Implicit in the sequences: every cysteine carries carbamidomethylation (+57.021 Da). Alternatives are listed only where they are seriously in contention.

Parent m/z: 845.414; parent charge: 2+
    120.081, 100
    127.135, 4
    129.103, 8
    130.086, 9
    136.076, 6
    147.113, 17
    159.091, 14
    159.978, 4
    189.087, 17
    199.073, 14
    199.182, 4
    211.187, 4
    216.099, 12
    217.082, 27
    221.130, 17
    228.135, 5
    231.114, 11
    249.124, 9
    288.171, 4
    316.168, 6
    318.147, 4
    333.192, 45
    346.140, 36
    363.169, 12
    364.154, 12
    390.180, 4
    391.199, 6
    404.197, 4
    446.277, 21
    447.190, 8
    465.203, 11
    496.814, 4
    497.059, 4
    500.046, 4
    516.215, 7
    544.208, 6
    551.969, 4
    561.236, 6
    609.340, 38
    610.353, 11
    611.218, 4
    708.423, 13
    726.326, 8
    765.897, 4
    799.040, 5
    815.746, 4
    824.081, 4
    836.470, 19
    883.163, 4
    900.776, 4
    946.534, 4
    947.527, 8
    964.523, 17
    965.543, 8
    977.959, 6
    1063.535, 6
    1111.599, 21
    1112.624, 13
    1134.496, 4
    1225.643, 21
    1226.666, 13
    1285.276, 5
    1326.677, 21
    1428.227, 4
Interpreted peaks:
m/z 147.113: y1+
m/z 333.192: y2+
m/z 446.277: y3+
m/z 609.340: y4+
m/z 836.470: y6+
m/z 964.523: y7+
m/z 1111.599: y8+
m/z 1225.643: y9+
m/z 1326.677: y10+
m/z 217.082: b2+
m/z 364.154: b3+
m/z 465.203: b4+
m/z 129.103: y1-H2O+
m/z 130.086: y1-NH3+
m/z 316.168: y2-NH3+
m/z 199.073: b2-H2O+
m/z 346.140: b3-H2O+
m/z 447.190: b4-H2O+
m/z 561.236: b5-H2O+
m/z 189.087: a2+
m/z 216.099: int. TN
m/z 221.130: int. TF-CO
m/z 228.135: int. QV
m/z 231.114: int. TF-H2O
m/z 249.124: int. TF
m/z 363.169: int. FTN
m/z 390.180: int. NFQ
m/z 391.199: int. QVY
m/z 404.197: int. FQQ
m/z 120.081: imm. F
m/z 136.076: imm. Y
m/z 159.091: imm. W
Candidate sequences: {"DTFTNFQQVYLWK": "99%"}
Modified residues: none | Calculated mass: 1688.8199 Da | Intensity explained: 75% | Backbone bonds with an ion: 10 of 12 | Species: Homo sapiens

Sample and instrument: Source organism: Homo sapiens. Tandem mass spectra were obtained by HCD.